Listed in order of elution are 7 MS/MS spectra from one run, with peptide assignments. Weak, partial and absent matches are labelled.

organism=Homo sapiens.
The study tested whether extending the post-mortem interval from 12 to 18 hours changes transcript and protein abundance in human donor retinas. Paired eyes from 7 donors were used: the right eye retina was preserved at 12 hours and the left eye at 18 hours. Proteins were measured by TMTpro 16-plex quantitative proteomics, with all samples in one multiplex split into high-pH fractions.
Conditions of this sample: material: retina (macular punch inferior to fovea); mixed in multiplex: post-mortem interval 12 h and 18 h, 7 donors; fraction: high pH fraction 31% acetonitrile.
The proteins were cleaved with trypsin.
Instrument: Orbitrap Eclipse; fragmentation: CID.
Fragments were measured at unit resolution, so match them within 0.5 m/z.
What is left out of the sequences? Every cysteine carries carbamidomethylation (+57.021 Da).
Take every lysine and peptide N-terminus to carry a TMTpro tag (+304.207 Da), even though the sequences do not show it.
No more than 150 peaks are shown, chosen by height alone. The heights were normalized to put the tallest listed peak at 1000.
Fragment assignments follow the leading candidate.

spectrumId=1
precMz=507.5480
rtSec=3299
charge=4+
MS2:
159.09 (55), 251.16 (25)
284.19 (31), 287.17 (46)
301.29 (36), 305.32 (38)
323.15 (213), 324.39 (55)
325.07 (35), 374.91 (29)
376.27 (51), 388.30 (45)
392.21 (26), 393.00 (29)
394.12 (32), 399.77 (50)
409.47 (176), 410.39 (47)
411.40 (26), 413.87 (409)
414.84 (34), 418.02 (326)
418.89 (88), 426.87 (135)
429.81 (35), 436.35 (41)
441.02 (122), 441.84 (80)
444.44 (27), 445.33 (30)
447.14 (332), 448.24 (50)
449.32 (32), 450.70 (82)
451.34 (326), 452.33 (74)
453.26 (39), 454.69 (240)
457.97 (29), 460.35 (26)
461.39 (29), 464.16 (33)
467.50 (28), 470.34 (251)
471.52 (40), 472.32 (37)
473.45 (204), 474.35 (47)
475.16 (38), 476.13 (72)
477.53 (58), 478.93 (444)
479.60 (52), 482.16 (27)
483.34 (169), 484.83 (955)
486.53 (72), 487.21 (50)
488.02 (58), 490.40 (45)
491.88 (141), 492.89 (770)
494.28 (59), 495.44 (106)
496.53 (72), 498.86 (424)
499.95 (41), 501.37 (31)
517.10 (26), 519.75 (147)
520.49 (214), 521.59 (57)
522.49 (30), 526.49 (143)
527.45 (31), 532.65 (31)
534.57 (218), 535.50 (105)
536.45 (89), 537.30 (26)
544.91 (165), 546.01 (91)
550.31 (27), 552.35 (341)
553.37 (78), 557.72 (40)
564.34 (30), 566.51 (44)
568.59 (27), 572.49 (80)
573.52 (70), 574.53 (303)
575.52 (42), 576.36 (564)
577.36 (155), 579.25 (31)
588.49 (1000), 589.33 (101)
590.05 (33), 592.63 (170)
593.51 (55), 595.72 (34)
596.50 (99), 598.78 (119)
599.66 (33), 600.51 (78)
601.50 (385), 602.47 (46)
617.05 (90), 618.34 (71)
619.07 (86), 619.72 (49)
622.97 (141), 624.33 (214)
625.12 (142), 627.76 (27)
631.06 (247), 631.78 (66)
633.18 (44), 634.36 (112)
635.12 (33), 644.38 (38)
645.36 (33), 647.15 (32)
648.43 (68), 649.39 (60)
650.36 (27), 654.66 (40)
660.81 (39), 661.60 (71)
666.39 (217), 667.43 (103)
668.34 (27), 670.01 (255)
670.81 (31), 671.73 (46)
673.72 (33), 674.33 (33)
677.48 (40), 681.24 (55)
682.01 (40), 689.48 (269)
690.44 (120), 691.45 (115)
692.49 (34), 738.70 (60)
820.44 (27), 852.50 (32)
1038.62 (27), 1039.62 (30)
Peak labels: 451.34 [y1 +K]; 552.35 [y2 +T]; 666.39 [y3 +N]; 852.50 [y4 +W]; 426.87 [y4^2]; 495.44 [y5^2 +H]; 544.91 [y6^2 +V]; 601.50 [y7^2 +L]; 670.01 [y8^2 +H]; 484.83 [y9^3 +L]; 376.27 [b1 +A]; 576.36 [b3 +AE]; 689.48 [b4 +L]; 413.87 [b5^2 +H]; 470.34 [b6^2 +L]; 1038.62 [b7 +V]; 519.75 [b7^2]; 588.49 [b8^2 +H]; 492.89 [b10^3 +WN]; 447.14 [y8^3 or b2]; 159.09 [imm. W]; 452.33 [y1 iso1]; 553.37 [y2 iso1]; 577.36 [b3 iso1]; 667.43 [y3 iso1]; 690.44 [b4 iso1]
Best match: AAELHLVHWNTK (0.99)
Elemental formula: C81[13C]14H149N21[15N]4O23
Calculated monoisotopic mass: 2026.1609 Da
Share of listed intensity explained: 44%
Residues the ladder does not order: A2-E3

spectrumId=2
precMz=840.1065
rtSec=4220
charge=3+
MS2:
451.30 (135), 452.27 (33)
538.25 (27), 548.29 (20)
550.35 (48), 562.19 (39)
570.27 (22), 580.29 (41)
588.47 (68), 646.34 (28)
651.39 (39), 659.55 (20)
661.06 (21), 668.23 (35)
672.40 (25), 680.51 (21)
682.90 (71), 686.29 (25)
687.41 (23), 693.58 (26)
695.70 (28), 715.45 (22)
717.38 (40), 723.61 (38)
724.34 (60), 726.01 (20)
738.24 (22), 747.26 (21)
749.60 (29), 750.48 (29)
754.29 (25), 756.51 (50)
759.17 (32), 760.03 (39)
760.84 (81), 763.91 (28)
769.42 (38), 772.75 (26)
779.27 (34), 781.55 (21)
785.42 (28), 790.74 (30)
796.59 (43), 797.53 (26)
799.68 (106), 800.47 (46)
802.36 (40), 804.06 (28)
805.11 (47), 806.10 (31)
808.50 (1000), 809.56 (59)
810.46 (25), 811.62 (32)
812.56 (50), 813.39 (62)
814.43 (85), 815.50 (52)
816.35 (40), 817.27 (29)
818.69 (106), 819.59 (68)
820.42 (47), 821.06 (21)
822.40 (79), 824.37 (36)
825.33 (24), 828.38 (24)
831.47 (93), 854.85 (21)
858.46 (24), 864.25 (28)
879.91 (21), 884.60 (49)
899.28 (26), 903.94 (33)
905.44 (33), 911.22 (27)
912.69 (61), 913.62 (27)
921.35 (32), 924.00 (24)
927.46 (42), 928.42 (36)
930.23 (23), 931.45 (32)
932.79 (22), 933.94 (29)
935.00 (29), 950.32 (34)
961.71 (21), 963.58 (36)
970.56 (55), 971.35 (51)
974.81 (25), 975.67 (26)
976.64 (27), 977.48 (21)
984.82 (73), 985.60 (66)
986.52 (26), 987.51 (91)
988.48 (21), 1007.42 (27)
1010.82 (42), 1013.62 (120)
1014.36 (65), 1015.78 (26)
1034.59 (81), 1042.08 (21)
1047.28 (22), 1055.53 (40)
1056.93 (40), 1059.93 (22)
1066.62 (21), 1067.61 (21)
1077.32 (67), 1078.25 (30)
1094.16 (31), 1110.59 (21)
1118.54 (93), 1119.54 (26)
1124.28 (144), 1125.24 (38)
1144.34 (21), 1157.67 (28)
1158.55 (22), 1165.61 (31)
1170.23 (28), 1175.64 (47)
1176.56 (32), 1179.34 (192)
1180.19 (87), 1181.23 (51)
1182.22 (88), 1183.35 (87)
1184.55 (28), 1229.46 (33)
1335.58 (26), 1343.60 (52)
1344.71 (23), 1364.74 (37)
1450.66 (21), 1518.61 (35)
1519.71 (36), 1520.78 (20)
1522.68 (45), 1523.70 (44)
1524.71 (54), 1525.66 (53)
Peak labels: 451.30 [y1 +K]; 550.35 [y2 +V]; 802.36 [y4 +DH]; 931.45 [y5 +E]; 1175.64 [y7 +PF]; 1335.58 [y8 +C]; 651.39 [b3 +FAQ]; 814.43 [b4 +Y]; 927.46 [b5 +L]; 1055.53 [b6 +Q]; 1343.60 [b8 +QC]; 815.50 [b4 iso1]; 1176.56 [y7 iso1]; 1344.71 [b8 iso1]
Best match: FAQYLQQCPFEDHVK (0.90)
Elemental formula: C103[13C]14H174N24[15N]4O31S
Calculated monoisotopic mass: 2517.2972 Da
Share of listed intensity explained: 10%
Protein: Albumin (ALB, P02768)
Residues the ladder does not order: F1-Q3, P9-F10, D12-H13

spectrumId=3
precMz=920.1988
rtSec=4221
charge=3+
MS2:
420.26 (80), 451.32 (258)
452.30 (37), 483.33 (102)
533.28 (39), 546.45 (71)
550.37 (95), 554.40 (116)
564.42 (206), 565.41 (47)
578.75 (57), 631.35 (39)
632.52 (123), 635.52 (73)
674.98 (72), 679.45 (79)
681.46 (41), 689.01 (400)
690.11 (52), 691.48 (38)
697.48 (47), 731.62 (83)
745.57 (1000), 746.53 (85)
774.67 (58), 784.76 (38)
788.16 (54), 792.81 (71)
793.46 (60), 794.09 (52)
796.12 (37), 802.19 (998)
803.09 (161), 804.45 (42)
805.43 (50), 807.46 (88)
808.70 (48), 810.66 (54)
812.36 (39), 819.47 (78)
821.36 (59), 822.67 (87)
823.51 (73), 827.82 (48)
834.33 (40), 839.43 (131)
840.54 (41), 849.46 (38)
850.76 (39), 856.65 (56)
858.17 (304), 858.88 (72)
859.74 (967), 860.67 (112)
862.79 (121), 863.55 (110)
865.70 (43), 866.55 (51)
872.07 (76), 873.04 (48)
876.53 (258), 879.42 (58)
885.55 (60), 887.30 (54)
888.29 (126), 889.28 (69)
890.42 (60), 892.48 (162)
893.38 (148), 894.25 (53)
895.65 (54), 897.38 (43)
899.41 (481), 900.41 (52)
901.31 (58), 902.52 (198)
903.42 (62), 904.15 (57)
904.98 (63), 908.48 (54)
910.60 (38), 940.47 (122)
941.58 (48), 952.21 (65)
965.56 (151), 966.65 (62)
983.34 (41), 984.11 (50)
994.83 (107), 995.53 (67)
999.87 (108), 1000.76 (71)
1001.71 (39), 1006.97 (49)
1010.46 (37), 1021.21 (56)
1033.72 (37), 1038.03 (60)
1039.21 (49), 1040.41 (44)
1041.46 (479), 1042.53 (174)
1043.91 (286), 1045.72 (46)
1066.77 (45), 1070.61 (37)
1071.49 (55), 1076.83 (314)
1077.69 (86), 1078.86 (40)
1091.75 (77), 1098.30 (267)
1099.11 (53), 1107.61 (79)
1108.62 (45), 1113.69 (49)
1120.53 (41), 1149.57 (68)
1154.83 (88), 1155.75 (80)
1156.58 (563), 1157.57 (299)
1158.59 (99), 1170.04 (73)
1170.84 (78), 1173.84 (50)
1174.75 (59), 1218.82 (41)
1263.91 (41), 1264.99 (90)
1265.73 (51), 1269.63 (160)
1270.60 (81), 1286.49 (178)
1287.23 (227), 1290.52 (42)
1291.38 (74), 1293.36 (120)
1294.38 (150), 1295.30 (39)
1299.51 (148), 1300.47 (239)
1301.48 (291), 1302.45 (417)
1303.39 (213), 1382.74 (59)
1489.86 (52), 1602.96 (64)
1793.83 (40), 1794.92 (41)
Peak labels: 451.32 [y1 +K]; 564.42 [y2 +L]; 679.45 [y3 +D]; 839.43 [y4 +C]; 940.47 [y5 +T]; 1041.46 [y6 +T]; 1156.58 [y7 +N[Deamidated]]; 1269.63 [y8 +L]; 1382.74 [y9 +L]; 1793.83 [y13]; 1113.69 [y14^2 +K]; 533.28 [b2 +DL]; 965.56 [b3 +K]; 483.33 [b3^2]; 1149.57 [b5 +PS]; 632.52 [b6^2 +N]; 689.01 [b7^2 +L]; 1489.86 [b8 +L]; 745.57 [b8^2]; 1602.96 [b9 +L]; 802.19 [b9^2]; 859.74 [b10^2 +N[Deamidated]]; 1098.30 [b14^2]; 1154.83 [b15^2 +L]; 452.30 [y1 iso1]; 565.41 [y2 iso1]; 840.54 [y4 iso1]; 941.58 [y5 iso1]; 966.65 [b3 iso1]; 1042.53 [y6 iso1]; 1157.57 [y7 iso1]; 1270.60 [y8 iso1]; 1794.92 [y13 iso1]
Best match: DLKPSNLLLN[Deamidated]TTCDLK (0.50) or DLKPSNLLIN[Deamidated]TTCDLK (0.50)
Mass alone cannot separate the I and L versions.

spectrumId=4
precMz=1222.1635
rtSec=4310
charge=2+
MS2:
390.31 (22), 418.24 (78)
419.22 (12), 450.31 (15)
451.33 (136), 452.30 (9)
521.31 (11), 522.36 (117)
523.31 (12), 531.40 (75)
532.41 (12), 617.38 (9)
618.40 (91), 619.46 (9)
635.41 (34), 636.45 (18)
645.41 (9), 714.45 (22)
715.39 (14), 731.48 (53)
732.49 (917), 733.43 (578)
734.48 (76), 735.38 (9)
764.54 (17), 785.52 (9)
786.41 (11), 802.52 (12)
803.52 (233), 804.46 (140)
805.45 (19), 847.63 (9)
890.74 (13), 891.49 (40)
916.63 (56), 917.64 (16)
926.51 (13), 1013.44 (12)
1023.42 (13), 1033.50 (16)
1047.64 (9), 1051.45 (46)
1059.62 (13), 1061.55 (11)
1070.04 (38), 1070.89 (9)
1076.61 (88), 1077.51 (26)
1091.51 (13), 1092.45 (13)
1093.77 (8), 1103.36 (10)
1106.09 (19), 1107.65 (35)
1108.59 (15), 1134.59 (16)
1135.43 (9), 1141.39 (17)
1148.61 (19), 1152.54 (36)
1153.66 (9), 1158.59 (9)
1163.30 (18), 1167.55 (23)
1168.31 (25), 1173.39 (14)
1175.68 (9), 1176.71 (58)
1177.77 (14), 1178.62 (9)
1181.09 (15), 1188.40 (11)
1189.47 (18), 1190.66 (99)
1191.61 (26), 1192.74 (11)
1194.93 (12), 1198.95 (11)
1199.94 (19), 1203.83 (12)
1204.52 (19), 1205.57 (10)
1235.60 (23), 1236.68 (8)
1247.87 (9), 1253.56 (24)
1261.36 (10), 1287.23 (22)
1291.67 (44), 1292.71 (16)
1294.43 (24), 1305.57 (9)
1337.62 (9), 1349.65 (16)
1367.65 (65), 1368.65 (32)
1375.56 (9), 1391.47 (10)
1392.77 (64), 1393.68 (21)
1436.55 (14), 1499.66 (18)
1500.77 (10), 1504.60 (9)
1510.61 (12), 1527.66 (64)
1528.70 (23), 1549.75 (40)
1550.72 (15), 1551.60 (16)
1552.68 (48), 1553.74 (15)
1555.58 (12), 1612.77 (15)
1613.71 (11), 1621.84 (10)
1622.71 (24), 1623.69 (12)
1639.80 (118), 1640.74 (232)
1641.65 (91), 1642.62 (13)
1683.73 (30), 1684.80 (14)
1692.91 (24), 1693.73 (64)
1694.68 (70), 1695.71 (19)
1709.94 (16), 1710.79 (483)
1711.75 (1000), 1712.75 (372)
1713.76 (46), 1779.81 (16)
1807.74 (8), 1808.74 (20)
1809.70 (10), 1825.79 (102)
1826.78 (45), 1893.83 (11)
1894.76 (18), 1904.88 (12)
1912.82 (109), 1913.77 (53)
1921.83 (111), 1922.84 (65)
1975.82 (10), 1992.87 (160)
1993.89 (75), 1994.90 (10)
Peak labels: 451.33 [y1 +K]; 522.36 [y2 +A]; 635.41 [y3 +L]; 732.49 [y4 +P]; 803.52 [y5 +A]; 916.63 [y6 +L]; 1076.61 [y7 +C]; 1190.66 [y8 +N]; 1291.67 [y9 +T]; 1392.77 [y10 +T]; 1552.68 [y11 +C]; 1639.80 [y12 +S]; 1710.79 [y13 +A]; 1825.79 [y14 +N[Deamidated]]; 1912.82 [y15 +S]; 418.24 [b1 +I]; 531.40 [b2 +I]; 618.40 [b3 +S]; 804.46 [b5 +N[Deamidated]A]; 891.49 [b6 +S]; 1051.45 [b7 +C]; 1152.54 [b8 +T]; 1253.56 [b9 +T]; 1367.65 [b10 +N]; 1527.66 [b11 +C]; 1640.74 [b12 +L]; 1711.75 [b13 +A]; 1921.83 [b15 +PL]; 1992.87 [b16 +A]; 714.45 [y4-H2O]; 1692.91 [y13-H2O]; 1235.60 [b9-H2O]; 390.31 [a1]; 1683.73 [a13]; 419.22 [b1 iso1]; 452.30 [y1 iso1]; 523.31 [y2 iso1]; 532.41 [b2 iso1]; 619.46 [b3 iso1]; 636.45 [y3 iso1]; 805.45 [b5 iso1]; 917.64 [y6 iso1]; 1077.51 [y7 iso1]; 1153.66 [b8 iso1]; 1191.61 [y8 iso1]; 1292.71 [y9 iso1]; 1368.65 [b10 iso1]; 1393.68 [y10 iso1]; 1528.70 [b11 iso1]; 1553.74 [y11 iso1]; 1641.65 [b12 iso1]; 1712.75 [b13 iso1]; 1826.78 [y14 iso1]; 1913.77 [y15 iso1]; 1922.84 [b15 iso1]; 1993.89 [b16 iso1]
Best match: IISN[Deamidated]ASCTTNCLAPLAK (0.99)
Elemental formula: C92[13C]14H181N23[15N]4O33S2
Calculated monoisotopic mass: 2442.3108 Da
Share of listed intensity explained: 73%
Protein: Glyceraldehyde-3-phosphate dehydrogenase (GAPDH, P04406)
Residues the ladder does not order: none

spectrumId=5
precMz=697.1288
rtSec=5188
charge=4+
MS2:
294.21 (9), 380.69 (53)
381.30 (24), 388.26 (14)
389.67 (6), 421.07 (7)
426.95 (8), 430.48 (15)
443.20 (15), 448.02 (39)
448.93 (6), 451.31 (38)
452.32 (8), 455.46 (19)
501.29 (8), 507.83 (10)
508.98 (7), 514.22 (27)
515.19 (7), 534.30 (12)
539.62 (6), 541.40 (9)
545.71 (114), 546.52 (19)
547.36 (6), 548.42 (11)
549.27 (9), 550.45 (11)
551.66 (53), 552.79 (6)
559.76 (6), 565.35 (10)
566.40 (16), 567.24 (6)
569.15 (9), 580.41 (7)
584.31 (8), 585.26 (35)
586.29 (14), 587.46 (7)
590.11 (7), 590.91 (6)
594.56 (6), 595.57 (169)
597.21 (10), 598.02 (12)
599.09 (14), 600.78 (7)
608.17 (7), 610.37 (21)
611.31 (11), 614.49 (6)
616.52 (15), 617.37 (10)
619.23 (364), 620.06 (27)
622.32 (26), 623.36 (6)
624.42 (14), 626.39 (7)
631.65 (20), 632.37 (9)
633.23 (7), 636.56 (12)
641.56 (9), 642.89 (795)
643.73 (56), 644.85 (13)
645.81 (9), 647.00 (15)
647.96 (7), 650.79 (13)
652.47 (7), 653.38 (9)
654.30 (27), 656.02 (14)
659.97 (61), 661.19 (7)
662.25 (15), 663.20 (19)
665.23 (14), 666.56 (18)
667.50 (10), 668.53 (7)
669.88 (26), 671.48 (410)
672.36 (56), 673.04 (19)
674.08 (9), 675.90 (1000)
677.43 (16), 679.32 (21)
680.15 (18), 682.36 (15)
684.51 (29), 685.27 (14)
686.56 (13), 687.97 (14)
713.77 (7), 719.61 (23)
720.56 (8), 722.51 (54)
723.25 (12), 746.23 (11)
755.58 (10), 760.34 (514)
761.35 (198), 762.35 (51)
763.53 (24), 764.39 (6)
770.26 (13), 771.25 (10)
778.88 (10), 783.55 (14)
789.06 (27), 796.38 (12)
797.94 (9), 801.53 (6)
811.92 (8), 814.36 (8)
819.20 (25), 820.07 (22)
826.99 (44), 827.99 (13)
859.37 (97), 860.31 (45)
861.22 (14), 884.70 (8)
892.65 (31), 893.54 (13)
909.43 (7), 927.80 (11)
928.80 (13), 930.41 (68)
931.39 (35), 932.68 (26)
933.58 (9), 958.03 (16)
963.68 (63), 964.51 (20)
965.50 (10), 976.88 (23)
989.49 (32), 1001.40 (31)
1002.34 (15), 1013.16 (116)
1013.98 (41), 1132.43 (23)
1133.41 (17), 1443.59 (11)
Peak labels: 760.34 [y6]; 380.69 [y6^2]; 859.37 [y7 +V]; 930.41 [y8 +A]; 1001.40 [y9 +A]; 1132.43 [y10 +M]; 722.51 [y13^2 +PTL]; 671.48 [b7^2]; 826.99 [b10^2 +PTL]; 892.65 [b11^2 +M]; 963.68 [b13^2 +AA]; 1013.16 [b14^2 +V]; 761.35 [y6 iso1]; 860.31 [y7 iso1]; 931.39 [y8 iso1]; 1002.34 [y9 iso1]; 1133.41 [y10 iso1]
Best match: GDTSMLKPTLMAAVPEIMDR with an M+1 precursor (0.99)
Elemental formula: C108[13C]14H208N26[15N]4O36S3
Calculated monoisotopic mass: 2783.4881 Da
Share of listed intensity explained: 29%
Protein: Fatty acid CoA ligase Acsl3 (ACSL3, O95573)
Residues the ladder does not order: G1-K7, P8-L10, P15-R20

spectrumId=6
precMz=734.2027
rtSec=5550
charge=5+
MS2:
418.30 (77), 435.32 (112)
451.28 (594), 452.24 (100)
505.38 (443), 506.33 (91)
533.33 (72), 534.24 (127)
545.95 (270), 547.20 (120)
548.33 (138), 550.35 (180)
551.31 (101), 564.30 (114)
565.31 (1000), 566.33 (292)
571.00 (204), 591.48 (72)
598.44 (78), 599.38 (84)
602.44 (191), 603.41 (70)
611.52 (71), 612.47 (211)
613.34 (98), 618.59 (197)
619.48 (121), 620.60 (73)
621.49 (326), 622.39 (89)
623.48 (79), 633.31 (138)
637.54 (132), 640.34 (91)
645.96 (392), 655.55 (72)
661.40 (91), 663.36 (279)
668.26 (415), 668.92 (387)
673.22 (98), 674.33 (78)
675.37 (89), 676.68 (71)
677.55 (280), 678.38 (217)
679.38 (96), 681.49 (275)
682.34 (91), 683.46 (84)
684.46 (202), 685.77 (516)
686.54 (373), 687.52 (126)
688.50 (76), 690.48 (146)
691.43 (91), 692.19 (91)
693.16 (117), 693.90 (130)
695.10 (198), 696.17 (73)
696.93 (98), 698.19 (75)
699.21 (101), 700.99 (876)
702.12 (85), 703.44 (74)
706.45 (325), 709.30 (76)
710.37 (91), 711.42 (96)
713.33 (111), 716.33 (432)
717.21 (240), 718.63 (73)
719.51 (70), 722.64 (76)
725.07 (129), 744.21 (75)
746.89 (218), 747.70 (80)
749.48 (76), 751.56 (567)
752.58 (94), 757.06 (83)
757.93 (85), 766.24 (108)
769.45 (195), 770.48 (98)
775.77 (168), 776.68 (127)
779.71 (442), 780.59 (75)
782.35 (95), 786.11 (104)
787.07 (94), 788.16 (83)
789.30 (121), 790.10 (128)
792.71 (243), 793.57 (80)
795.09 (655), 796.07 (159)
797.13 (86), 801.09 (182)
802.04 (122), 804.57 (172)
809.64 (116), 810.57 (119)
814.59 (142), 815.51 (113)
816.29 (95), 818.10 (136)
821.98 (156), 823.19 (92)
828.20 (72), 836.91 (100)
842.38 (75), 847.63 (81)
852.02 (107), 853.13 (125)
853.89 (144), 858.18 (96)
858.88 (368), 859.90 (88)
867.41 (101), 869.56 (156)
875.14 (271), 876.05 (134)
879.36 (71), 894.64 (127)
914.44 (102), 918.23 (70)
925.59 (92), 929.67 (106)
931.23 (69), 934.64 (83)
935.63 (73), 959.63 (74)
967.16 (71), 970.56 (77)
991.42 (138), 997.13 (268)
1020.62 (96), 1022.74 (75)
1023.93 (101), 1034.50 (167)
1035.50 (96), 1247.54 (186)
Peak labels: 451.28 [y1 +K]; 565.31 [y2 +N]; 749.48 [y4 +AI]; 645.96 [y9^2]; 505.38 [b2 +TV]; 869.56 [b6]; 970.56 [b7 +T]; 852.02 [b15^2]; 602.44 [b3 or y8^2]; 452.24 [y1 iso1]; 506.33 [b2 iso1]; 566.33 [y2 iso1]
Best match: TVPPAVTGITFLSGGQSEEEASINLNAINK with an M+1 precursor (0.85)
Elemental formula: C149[13C]14H267N37[15N]4O53
Calculated monoisotopic mass: 3664.9809 Da
Share of listed intensity explained: 15%
Protein: Fructose-bisphosphate aldolase A (ALDOA, P04075)
Residues the ladder does not order: T1-V2, P3-V6, G8-G15, Q16-A21, S22-N26, A27-I28

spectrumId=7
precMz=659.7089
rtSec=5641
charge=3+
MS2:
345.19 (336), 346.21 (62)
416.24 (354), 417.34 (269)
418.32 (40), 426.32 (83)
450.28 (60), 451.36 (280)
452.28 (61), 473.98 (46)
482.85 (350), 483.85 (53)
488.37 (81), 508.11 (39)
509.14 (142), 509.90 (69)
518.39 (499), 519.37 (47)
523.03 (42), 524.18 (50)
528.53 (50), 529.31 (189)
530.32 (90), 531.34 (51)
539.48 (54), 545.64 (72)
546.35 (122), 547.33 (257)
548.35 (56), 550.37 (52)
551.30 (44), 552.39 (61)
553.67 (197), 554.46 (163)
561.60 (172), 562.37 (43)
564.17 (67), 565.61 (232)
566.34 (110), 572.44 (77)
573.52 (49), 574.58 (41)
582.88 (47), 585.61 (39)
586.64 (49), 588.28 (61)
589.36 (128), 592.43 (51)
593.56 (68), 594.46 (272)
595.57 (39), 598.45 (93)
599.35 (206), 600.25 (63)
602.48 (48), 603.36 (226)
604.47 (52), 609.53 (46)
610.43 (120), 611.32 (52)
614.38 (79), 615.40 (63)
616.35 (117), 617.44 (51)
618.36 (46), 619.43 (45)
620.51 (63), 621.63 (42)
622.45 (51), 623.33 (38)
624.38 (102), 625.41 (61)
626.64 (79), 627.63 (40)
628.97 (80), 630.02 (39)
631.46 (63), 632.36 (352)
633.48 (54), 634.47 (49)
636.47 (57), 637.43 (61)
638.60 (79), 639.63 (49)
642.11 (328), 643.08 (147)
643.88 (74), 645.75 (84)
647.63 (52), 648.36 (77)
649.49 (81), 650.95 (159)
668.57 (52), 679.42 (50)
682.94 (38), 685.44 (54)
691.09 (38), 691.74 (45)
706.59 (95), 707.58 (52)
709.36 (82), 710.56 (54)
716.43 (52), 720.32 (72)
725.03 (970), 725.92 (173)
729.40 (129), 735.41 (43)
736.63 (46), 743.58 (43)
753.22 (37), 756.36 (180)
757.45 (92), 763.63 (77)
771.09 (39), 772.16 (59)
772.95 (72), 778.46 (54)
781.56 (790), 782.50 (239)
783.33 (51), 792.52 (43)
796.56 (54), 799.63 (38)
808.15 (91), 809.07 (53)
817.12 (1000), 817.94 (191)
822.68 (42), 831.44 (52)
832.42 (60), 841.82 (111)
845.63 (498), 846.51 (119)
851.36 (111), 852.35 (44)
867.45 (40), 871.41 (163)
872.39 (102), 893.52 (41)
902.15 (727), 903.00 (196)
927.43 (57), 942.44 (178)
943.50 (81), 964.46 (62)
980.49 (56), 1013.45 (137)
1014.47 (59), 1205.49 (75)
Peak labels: 345.19 [y3 +GLR]; 416.24 [y4 +A]; 529.31 [y5 +L]; 756.36 [y7 +NL]; 871.41 [y8 +N[Deamidated]]; 942.44 [y9 +A]; 1013.45 [y10 +A]; 729.40 [y14^2]; 851.36 [b5]; 964.46 [b6 +L]; 482.85 [b6^2]; 518.39 [b7^2 +A]; 553.67 [b8^2 +A]; 725.03 [b11^2 +N[Deamidated]NL]; 781.56 [b12^2 +L]; 817.12 [b13^2 +A]; 845.63 [b14^2 +G]; 902.15 [b15^2 +L]; 624.38 [y6-H2O]; 757.45 [y7 iso1]; 852.35 [b5 iso1]; 872.39 [y8 iso1]; 943.50 [y9 iso1]; 1014.47 [y10 iso1]
Best match: NTMSLLAAN[Deamidated]NLLAGLR (0.75) or NTMSLLAANN[Deamidated]LLAGLR (0.15)
Localization is not certain.
Protein: Glyoxylate reductase/hydroxypyruvate reductase (GRHPR, Q9UBQ7)